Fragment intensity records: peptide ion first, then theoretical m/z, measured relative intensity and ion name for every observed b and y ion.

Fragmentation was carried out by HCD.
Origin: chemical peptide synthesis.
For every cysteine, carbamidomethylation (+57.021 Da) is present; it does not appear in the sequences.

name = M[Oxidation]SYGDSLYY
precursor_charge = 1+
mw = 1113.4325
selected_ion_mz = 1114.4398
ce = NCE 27
ProductMz	RA	Ion
570.186	999	b5
398.138	739	b3
770.303	589	b7
235.075	549	b2
657.218	529	b6
933.366	370	b8
345.145	230	y2
880.372	170	y7
455.159	160	b4
660.288	140	y5
458.229	40	y3

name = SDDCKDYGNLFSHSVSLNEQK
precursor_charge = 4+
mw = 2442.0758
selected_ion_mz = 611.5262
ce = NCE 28
ProductMz	RA	Ion
638.320	999	y11(2+)
747.680	959	y19(3+)
203.066	749	b2
694.862	599	y12(2+)
718.373	509	y6
780.394	480	y14(2+)
521.270	410	y9(2+)
786.022	410	y20(3+)
564.786	400	y10(2+)
904.473	400	y8
721.246	340	b6
709.337	310	y18(3+)
751.884	260	y13(2+)
518.257	230	y4
817.441	220	y7
919.439	220	y16(2+)
275.171	210	y2
1055.373	200	b9
318.093	170	b3
147.113	150	y1
941.331	150	b8
861.926	140	y15(2+)
631.341	130	y5
1128.564	110	y10
528.190	100	b9(2+)
655.994	100	y17(3+)
1041.532	90	y9
404.214	70	y3
884.309	70	b7
471.169	60	b8(2+)
361.127	50	b6(2+)
584.732	50	b10(2+)
463.577	40	y12(3+)
478.124	40	b4
983.487	40	y17(2+)
542.888	30	b14(3+)
606.219	30	b5
906.878	30	b16(2+)
1275.633	30	y11

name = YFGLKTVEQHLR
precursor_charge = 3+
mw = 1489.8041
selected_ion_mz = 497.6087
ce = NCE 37
ProductMz	RA	Ion
882.479	999	y7
781.432	460	y6
682.363	440	y5
553.320	300	y4
175.119	250	y1
425.262	230	y3
505.791	170	y8(2+)
288.203	160	y2
1010.574	160	y8
368.160	100	b3
664.378	100	y11(2+)
590.844	80	y10(2+)
311.139	60	b2
213.135	20	y3(2+)
441.743	20	y7(2+)

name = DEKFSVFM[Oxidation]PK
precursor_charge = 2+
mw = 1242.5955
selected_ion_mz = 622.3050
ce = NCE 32
ProductMz	RA	Ion
871.438	999	y7
724.370	869	y6
244.166	669	y2
500.270	430	y8(2+)
520.240	320	b4
538.269	290	y4
391.201	170	y3
637.338	170	y5
564.792	150	y9(2+)
245.077	110	b2
999.533	110	y8
373.172	100	b3
853.409	80	b7
706.341	70	b6
147.113	60	y1
607.272	60	b5
436.223	20	y7(2+)

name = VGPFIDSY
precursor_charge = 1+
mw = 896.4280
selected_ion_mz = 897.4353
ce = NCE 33
ProductMz	RA	Ion
401.218	999	b4
741.345	989	y6
254.150	899	b3
514.302	599	b5
269.113	390	y2
629.329	310	b6
798.367	280	y7
497.224	220	y4
182.081	150	y1